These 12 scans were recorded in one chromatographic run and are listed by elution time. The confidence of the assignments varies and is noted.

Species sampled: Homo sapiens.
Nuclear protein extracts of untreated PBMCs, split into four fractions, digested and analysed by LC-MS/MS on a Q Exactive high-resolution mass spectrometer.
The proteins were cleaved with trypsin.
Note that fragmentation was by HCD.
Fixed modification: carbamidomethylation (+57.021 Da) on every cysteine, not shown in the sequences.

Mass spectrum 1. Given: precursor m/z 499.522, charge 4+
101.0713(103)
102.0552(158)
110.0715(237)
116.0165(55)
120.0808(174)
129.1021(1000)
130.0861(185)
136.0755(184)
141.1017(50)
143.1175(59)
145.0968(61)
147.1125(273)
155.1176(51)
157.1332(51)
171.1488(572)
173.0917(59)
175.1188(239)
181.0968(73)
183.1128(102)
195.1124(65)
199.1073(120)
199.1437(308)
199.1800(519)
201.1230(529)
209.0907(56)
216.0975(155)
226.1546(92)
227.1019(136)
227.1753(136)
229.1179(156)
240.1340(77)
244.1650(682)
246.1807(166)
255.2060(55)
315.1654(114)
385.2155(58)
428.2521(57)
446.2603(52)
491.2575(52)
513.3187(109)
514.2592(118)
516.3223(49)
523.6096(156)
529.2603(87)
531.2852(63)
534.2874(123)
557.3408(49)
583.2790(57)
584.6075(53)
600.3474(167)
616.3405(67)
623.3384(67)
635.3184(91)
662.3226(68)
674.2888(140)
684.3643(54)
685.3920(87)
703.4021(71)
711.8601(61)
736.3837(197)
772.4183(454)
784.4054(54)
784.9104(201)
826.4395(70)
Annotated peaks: 147.1125 = y_1; 246.1807 = y_2; 446.2603 = y_4; 703.4021 = y_6; 623.3384 = y_11(2+); 736.3837 = y_13(2+); 491.2575 = y_13(3+); 784.9104 = y_14(2+); 523.6096 = y_14(3+); 199.1437 = b_2; 129.1021 = y_1-H2O; 130.0861 = y_1-NH3; 428.2521 = y_4-H2O; 685.3920 = y_6-H2O; 171.1488 = a_2; 102.0552 = E immonium
Suggested sequence: VVVEPPEGEEKVEKAEVK
How sure: 0.90
Calculated monoisotopic mass: 1994.0572 Da
Organism: Homo sapiens

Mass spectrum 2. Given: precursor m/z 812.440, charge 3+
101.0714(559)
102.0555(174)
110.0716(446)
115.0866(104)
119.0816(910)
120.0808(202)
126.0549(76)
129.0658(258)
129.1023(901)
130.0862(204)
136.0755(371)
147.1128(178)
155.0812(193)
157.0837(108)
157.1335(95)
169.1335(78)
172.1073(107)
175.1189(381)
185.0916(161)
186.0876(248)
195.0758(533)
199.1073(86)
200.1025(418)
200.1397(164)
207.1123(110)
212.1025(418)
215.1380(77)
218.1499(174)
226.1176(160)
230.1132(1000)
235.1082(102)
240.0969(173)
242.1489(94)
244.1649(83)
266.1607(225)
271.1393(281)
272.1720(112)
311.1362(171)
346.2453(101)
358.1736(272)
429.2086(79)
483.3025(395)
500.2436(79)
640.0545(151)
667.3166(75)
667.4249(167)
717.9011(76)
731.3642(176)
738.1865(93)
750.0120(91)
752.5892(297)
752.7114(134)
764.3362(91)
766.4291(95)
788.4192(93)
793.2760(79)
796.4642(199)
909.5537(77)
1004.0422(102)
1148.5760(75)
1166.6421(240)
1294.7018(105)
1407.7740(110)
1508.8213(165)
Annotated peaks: 147.1128 = y_1; 218.1499 = y_2; 346.2453 = y_3; 483.3025 = y_4; 667.4249 = y_6; 796.4642 = y_7; 909.5537 = y_8; 1166.6421 = y_10; 1294.7018 = y_11; 1407.7740 = y_12; 1508.8213 = y_13; 230.1132 = b_2; 358.1736 = b_3; 429.2086 = b_4; 500.2436 = b_5; 129.1023 = y_1-H2O; 130.0862 = y_1-NH3; 200.1397 = y_2-H2O; 212.1025 = b_2-H2O; 271.1393 = int(QAA); 101.0714 = Q immonium; 102.0555 = E immonium; 110.0716 = H immonium
Suggested sequence: TQQAAQANITLQEQIEAIHKAK picked at isotope +1
How sure: 0.75
Lower-ranked matches: TQQAAQAN[Deamidated]ITLQEQIEAIHKAK (0.10); TQQAAQ[Deamidated]ANITLQEQIEAIHKAK (0.05)
Organism: Homo sapiens

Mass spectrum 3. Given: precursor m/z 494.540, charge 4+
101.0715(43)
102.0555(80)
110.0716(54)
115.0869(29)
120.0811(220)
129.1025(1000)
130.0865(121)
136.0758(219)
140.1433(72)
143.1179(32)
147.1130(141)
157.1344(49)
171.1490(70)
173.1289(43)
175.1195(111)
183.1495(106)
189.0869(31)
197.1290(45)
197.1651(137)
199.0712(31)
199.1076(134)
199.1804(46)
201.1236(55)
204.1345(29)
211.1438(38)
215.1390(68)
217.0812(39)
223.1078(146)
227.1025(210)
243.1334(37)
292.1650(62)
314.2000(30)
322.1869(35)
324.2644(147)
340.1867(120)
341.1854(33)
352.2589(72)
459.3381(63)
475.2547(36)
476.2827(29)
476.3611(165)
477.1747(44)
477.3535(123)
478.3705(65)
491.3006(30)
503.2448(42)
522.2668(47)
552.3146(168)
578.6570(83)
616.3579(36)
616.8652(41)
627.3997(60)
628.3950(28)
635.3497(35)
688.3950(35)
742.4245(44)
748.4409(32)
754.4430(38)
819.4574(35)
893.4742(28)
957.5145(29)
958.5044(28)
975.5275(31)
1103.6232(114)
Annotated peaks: 147.1130 = y_1; 893.4742 = y_7; 1103.6232 = y_9; 552.3146 = y_9(2+); 616.3579 = y_10(2+); 754.4430 = y_12(2+); 578.6570 = y_14(3+); 129.1025 = y_1-H2O; 130.0865 = y_1-NH3; 476.2827 = b_8-H2O(2+); 340.1867 = int(IPE); 742.4245 = int(PIFRVE); 101.0715 = Q immonium; 102.0555 = E immonium; 120.0811 = F immonium; 136.0758 = Y immonium; 616.8652 = y_10(2+)+i
Suggested sequence: KIPELYKPIFRVESQK
How sure: 0.90
Calculated monoisotopic mass: 1974.1302 Da
Organism: Homo sapiens

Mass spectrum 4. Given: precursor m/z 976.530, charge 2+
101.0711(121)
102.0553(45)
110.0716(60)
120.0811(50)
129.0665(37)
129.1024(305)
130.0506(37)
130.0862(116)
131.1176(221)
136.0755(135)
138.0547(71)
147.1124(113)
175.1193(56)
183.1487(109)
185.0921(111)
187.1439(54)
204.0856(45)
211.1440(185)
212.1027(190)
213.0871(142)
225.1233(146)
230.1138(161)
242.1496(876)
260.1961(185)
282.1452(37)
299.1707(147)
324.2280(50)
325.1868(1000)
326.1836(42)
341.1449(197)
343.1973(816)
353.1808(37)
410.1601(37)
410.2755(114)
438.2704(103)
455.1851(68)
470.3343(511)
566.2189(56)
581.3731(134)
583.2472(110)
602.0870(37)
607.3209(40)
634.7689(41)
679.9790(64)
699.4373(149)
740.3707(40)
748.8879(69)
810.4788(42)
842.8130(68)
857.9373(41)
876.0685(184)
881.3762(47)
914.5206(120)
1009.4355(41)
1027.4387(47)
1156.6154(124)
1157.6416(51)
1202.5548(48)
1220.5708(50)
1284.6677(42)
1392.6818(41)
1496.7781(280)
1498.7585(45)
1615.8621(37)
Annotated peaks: 147.1124 = y_1; 260.1961 = y_2; 470.3343 = y_4; 699.4373 = y_6; 914.5206 = y_8; 1156.6154 = y_10; 1496.7781 = y_13; 748.8879 = y_13(2+); 242.1496 = b_2; 343.1973 = b_3; 129.1024 = y_1-H2O; 130.0862 = y_1-NH3; 810.4788 = y_7-NH3; 740.3707 = y_13-NH3(2+); 225.1233 = b_2-NH3; 325.1868 = b_3-H2O; 438.2704 = b_4-H2O; 183.1487 = int(LP-CO); 185.0921 = int(PN[Deamidated]-CO); 211.1440 = int(LP); 212.1027 = int(QT-H2O); 213.0871 = int(PN[Deamidated]); 230.1138 = int(QT); 324.2280 = int(PLL); 341.1449 = int(PN[Deamidated]Q); 455.1851 = int(PN[Deamidated]QN); 583.2472 = int(PN[Deamidated]QNQ); 101.0711 = Q immonium
Suggested sequence: IQTLPN[Deamidated]QNQSQTQPLLK
How sure: 0.90
Lower-ranked matches: IQTLPNQ[Deamidated]NQSQTQPLLK (0.10)
The peaks do not settle the modification site.
Calculated monoisotopic mass: 1951.0375 Da
Organism: Homo sapiens

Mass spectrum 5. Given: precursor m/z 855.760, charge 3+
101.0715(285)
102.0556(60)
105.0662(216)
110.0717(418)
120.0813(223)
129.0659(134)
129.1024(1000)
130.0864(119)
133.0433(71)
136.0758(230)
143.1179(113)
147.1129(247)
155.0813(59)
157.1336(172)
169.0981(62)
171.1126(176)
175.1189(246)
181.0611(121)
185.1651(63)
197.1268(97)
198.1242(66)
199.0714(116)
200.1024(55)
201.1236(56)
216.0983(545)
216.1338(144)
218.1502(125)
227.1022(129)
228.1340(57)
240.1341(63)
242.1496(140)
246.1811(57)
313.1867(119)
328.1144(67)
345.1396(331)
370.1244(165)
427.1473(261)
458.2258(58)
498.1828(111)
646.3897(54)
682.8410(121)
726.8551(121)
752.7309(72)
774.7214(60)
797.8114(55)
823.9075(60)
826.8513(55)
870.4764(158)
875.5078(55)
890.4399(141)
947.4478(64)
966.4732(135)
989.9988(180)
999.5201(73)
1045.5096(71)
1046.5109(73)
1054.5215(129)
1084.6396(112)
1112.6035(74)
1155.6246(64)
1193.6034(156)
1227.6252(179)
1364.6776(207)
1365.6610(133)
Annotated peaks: 175.1189 = y_1; 646.3897 = y_6; 870.4764 = y_8; 999.5201 = y_9; 1112.6035 = y_10; 1227.6252 = y_11; 1364.6776 = y_12; 682.8410 = y_12(2+); 890.4399 = y_16(2+); 989.9988 = y_18(2+); 1054.5215 = y_19(2+); 216.0983 = b_2; 345.1396 = b_3; 458.2258 = b_4; 1045.5096 = y_19-H2O(2+); 199.0714 = b_2-NH3; 328.1144 = b_3-NH3; 101.0715 = Q immonium; 102.0556 = E immonium; 110.0717 = H immonium
Suggested sequence: SQELQ[Deamidated]AQSSQIHDLESHSTVLAR
How sure: 0.55
Lower-ranked matches: SQELQAQSSQIHDLESHSTVLAR picked at isotope +1 (0.40)
Deamidation and a 13C precursor both add about 1 Da.
Organism: Homo sapiens

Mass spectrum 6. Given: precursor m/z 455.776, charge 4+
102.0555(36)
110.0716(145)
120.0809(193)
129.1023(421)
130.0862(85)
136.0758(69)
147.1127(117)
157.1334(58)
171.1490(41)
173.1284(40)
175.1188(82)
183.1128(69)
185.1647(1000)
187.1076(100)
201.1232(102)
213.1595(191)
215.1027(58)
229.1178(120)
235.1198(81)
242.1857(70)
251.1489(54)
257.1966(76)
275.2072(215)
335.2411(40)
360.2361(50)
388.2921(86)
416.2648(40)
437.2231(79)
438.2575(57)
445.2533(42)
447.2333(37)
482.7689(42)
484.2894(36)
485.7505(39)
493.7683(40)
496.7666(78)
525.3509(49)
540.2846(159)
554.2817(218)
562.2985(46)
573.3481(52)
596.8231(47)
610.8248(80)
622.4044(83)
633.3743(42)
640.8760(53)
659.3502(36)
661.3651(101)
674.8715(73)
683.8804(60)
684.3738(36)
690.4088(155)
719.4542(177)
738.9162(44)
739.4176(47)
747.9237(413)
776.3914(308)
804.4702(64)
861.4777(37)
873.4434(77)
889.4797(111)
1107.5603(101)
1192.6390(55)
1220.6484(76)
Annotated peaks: 147.1127 = y_1; 275.2072 = y_2; 388.2921 = y_3; 525.3509 = y_4; 622.4044 = y_5; 719.4542 = y_6; 640.8760 = y_10(2+); 690.4088 = y_11(2+); 747.9237 = y_12(2+); 804.4702 = y_13(2+); 213.1595 = b_2; 129.1023 = y_1-H2O; 130.0862 = y_1-NH3; 257.1966 = y_2-H2O; 738.9162 = y_12-H2O(2+); 739.4176 = y_12-NH3(2+); 185.1647 = a_2; 187.1076 = int(DV-CO); 201.1232 = int(ID-CO); 215.1027 = int(DV); 229.1178 = int(ID); 235.1198 = int(PH); 242.1857 = int(IK); 251.1489 = int(HI); 445.2533 = int(PPHI); 484.2894 = int(DVIR); 562.2985 = int(IRYE); 573.3481 = int(PPHIK); 102.0555 = E immonium; 110.0716 = H immonium; 136.0758 = Y immonium
Suggested sequence: LVIDVIRYEPPHIKK
How sure: 0.99
Calculated monoisotopic mass: 1819.0720 Da
Organism: Homo sapiens

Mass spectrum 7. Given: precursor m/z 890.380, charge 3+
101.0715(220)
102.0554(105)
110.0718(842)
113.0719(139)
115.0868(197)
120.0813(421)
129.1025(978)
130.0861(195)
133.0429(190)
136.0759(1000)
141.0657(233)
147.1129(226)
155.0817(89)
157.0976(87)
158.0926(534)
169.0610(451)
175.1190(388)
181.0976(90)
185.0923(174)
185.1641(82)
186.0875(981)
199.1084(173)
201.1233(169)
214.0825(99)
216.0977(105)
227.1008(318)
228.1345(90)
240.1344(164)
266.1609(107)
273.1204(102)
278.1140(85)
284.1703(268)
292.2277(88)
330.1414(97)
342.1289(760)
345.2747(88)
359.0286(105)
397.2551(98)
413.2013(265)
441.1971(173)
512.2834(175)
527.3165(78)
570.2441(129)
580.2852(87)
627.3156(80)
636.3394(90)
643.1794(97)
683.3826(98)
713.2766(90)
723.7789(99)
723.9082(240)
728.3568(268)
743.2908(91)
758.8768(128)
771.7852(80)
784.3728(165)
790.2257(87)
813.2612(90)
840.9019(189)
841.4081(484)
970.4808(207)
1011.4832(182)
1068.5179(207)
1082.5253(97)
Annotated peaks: 147.1129 = y_1; 284.1703 = y_2; 397.2551 = y_3; 512.2834 = y_4; 627.3156 = y_5; 728.3568 = y_6; 970.4808 = y_8; 186.0875 = b_2; 273.1204 = b_3; 129.1025 = y_1-H2O; 130.0861 = y_1-NH3; 266.1609 = y_2-H2O; 169.0610 = b_2-NH3; 158.0926 = a_2; 342.1289 = int(PED); 441.1971 = int(PEDV); 570.2441 = int(PEDVE); 101.0715 = Q immonium; 102.0554 = E immonium; 110.0718 = H immonium; 133.0429 = C(cam) immonium; 136.0759 = Y immonium
Suggested sequence: NASPEDVEYYN[Deamidated]CQQELTDDLHK
How sure: 0.30
Lower-ranked matches: NASPEDVEYYNCQQ[Deamidated]ELTDDLHK (0.30); NASPEDVEYYNCQ[Deamidated]QELTDDLHK (0.25); something unlisted (0.15)
The peaks do not settle the modification site.
Organism: Homo sapiens

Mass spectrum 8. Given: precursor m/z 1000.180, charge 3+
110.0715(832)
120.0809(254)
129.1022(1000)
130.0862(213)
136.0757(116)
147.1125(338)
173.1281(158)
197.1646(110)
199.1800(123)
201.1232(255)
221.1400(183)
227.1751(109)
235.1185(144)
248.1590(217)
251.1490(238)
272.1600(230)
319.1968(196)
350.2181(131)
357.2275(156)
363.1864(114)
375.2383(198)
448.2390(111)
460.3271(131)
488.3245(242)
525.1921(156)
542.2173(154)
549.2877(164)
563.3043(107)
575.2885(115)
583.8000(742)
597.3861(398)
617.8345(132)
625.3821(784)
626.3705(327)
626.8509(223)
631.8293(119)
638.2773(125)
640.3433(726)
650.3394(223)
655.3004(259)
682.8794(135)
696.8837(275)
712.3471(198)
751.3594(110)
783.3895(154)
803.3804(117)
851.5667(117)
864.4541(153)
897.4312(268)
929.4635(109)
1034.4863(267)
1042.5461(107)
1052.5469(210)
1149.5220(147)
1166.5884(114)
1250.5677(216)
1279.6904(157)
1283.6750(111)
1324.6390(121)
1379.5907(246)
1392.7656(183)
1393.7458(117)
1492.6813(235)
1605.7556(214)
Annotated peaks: 147.1125 = y_1; 248.1590 = y_2; 319.1968 = y_3; 448.2390 = y_4; 549.2877 = y_5; 712.3471 = y_6; 783.3895 = y_7; 897.4312 = y_8; 1034.4863 = y_9; 1149.5220 = y_10; 1250.5677 = y_11; 1379.5907 = y_12; 1492.6813 = y_13; 1605.7556 = y_14; 803.3804 = y_14(2+); 375.2383 = b_3; 488.3245 = b_4; 625.3821 = b_5; 1052.5469 = b_9; 1166.5884 = b_10; 583.8000 = b_10(2+); 1279.6904 = b_11; 640.3433 = b_11(2+); 1392.7656 = b_12; 696.8837 = b_12(2+); 129.1022 = y_1-H2O; 130.0862 = y_1-NH3; 357.2275 = b_3-H2O; 575.2885 = b_10-NH3(2+); 631.8293 = b_11-NH3(2+); 1042.5461 = b_18-NH3(2+); 460.3271 = a_4; 597.3861 = a_5; 199.1800 = int(LI-CO); 227.1751 = int(LI); 235.1185 = int(HP); 251.1490 = int(IH); 350.2181 = int(VIH); 542.2173 = int(PESNN); 655.3004 = int(PESNNL); 110.0715 = H immonium; 120.0809 = F immonium; 136.0757 = Y immonium
Suggested sequence: KFVIHPESNNLIIIETDHNAYTEATK picked at isotope +1
How sure: 0.90
Calculated monoisotopic mass: 2996.5244 Da
Organism: Homo sapiens

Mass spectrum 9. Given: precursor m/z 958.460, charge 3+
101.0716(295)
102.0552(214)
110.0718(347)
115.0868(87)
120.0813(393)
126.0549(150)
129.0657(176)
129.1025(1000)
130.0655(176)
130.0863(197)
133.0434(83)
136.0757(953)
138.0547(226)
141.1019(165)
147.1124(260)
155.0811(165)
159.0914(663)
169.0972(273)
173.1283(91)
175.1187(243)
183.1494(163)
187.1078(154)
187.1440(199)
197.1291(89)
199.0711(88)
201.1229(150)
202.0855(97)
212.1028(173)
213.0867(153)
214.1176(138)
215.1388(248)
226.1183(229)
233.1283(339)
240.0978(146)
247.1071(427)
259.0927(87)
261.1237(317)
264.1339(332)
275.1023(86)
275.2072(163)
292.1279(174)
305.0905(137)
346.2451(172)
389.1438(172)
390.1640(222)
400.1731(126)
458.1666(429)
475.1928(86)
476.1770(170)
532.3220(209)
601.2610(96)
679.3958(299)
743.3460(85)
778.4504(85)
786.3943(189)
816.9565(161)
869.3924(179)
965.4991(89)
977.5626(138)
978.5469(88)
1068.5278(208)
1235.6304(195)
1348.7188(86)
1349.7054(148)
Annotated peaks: 147.1124 = y_1; 275.2072 = y_2; 346.2451 = y_3; 532.3220 = y_4; 679.3958 = y_5; 778.4504 = y_6; 977.5626 = y_8; 1235.6304 = y_10; 1348.7188 = y_11; 292.1279 = b_2; 129.1025 = y_1-H2O; 130.0863 = y_1-NH3; 275.1023 = b_2-NH3; 389.1438 = b_3-NH3; 475.1928 = b_4-H2O; 476.1770 = b_4-NH3; 101.0716 = a_1; 264.1339 = a_2; 305.0905 = int(SCG); 102.0552 = E immonium; 120.0813 = F immonium; 133.0434 = C(cam) immonium; 136.0757 = Y immonium; 159.0914 = W immonium
Suggested sequence: QYNSVSCGVSEWQLEEAQVFWAKK
How sure: 0.90
Calculated monoisotopic mass: 2872.3490 Da
Organism: Homo sapiens

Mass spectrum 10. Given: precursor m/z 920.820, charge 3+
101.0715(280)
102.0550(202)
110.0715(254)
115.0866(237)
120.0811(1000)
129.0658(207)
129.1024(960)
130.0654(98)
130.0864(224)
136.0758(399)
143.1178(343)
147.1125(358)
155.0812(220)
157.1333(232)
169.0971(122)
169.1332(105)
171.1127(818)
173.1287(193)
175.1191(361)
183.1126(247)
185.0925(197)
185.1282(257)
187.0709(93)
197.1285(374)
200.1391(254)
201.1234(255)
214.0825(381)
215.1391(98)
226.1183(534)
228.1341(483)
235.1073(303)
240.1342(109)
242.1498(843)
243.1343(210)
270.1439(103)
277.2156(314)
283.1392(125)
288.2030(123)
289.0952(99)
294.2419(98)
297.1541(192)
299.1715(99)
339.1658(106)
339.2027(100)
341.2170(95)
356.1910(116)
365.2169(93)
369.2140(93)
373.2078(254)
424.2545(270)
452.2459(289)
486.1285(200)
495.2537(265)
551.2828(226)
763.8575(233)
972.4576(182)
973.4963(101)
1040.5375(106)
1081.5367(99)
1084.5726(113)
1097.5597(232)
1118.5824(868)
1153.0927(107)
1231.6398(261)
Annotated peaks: 147.1125 = y_1; 365.2169 = y_3; 183.1126 = y_3(2+); 551.2828 = y_5; 1118.5824 = y_10; 171.1127 = b_2; 242.1498 = b_3; 129.1024 = y_1-H2O; 130.0864 = y_1-NH3; 200.1391 = y_2-H2O; 201.1234 = y_2-NH3; 1081.5367 = y_19-NH3(2+); 452.2459 = b_5-NH3; 143.1178 = a_2; 299.1715 = int(ALN); 339.2027 = int(LPQ); 341.2170 = int(LNI); 356.1910 = int(NIQ); 101.0715 = Q immonium; 102.0550 = E immonium; 120.0811 = F immonium
Suggested sequence: VAALNIQVGN[Deamidated]LCQFLPQDKVGEFAK
How sure: 0.30
Lower-ranked matches: VAALNIQ[Deamidated]VGNLCQFLPQDKVGEFAK (0.20); VAALN[Deamidated]IQVGNLCQFLPQDKVGEFAK (0.20); VAALNIQVGNLCQ[Deamidated]FLPQDKVGEFAK (0.20); something unlisted (0.10)
The peaks do not settle the modification site.
Organism: Homo sapiens

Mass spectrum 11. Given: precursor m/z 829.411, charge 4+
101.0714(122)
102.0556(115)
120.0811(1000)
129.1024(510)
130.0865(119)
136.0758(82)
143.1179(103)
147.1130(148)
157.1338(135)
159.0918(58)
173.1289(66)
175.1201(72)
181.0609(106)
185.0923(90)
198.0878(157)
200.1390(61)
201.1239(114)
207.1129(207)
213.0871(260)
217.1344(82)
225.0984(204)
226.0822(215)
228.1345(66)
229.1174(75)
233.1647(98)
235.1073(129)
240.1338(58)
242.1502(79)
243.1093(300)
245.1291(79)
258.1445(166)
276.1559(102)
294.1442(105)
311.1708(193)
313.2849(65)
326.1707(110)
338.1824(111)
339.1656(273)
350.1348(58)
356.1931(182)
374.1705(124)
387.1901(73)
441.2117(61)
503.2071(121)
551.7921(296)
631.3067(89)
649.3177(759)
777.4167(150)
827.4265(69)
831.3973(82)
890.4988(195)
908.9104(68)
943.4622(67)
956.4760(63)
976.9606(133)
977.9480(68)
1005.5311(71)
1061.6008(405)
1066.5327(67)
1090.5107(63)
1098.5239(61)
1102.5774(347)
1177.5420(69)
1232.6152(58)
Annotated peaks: 147.1130 = y_1; 276.1559 = y_2; 649.3177 = y_5; 777.4167 = y_6; 890.4988 = y_7; 1005.5311 = y_8; 1102.5774 = y_9; 551.7921 = y_9(2+); 243.1093 = b_2; 356.1931 = b_3; 129.1024 = y_1-H2O; 130.0865 = y_1-NH3; 258.1445 = y_2-H2O; 387.1901 = y_3-H2O; 631.3067 = y_5-H2O; 225.0984 = b_2-H2O; 226.0822 = b_2-NH3; 338.1824 = b_3-H2O; 339.1656 = b_3-NH3; 831.3973 = b_14-H2O(2+); 976.9606 = b_17-H2O(2+); 1098.5239 = b_19-NH3(2+); 101.0714 = a_1; 185.0923 = int(PD-CO); 200.1390 = int(NL-CO); 201.1239 = int(EV-CO); 207.1129 = int(FS-CO); 213.0871 = int(PD); 217.1344 = int(PF-CO); 228.1345 = int(NL); 229.1174 = int(EV); 235.1073 = int(FS); 245.1291 = int(PF); 326.1707 = int(PDI); 350.1348 = int(SFD); 374.1705 = int(PFE); 102.0556 = E immonium; 120.0811 = F immonium
Suggested sequence: QNLFSFDSEVQRLDFSGIEPDIKPFEEK
How sure: 0.90
Calculated monoisotopic mass: 3313.6143 Da
Organism: Homo sapiens

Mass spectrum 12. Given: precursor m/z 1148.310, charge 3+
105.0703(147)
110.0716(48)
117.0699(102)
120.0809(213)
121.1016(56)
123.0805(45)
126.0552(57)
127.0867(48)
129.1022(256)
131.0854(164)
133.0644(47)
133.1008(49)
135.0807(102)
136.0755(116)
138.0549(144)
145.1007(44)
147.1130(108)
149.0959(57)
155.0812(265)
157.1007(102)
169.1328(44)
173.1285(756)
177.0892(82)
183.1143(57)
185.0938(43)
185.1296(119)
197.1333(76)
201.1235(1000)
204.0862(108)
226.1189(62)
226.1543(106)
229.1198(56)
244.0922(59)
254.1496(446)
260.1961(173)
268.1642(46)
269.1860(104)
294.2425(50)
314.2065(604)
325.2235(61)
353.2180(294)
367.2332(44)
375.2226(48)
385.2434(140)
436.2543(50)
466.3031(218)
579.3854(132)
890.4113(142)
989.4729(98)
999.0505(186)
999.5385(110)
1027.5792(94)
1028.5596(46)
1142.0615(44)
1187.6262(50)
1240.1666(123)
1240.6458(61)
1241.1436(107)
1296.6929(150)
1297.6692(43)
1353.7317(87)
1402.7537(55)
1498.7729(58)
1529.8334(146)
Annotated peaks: 147.1130 = y_1; 260.1961 = y_2; 375.2226 = y_3; 890.4113 = y_8; 989.4729 = y_9; 1187.6262 = y_11; 1498.7729 = y_14; 1240.6458 = y_23(2+); 1353.7317 = y_25(2+); 1529.8334 = y_29(2+); 201.1235 = b_2; 314.2065 = b_3; 385.2434 = b_4; 129.1022 = y_1-H2O; 183.1143 = b_2-H2O; 367.2332 = b_4-H2O; 173.1285 = a_2; 127.0867 = int(PG-CO); 155.0812 = int(PG); 185.1296 = int(LA); 226.1189 = int(APG); 229.1198 = int(VQ[Deamidated]); 244.0922 = int(NE); 254.1496 = int(PGV); 353.2180 = int(PGVV); 466.3031 = int(PGVVL); 579.3854 = int(PGVVLI); 1241.1436 = y_23(2+)+i
Suggested sequence: TVLAPGVVLIVQ[Deamidated]QGDLARLPVDVVVNASNEDLK
How sure: 0.50
Lower-ranked matches: TVLAPGVVLIVQQ[Deamidated]GDLARLPVDVVVNASNEDLK (0.40); something unlisted (0.10)
The peaks do not settle the modification site.
Organism: Homo sapiens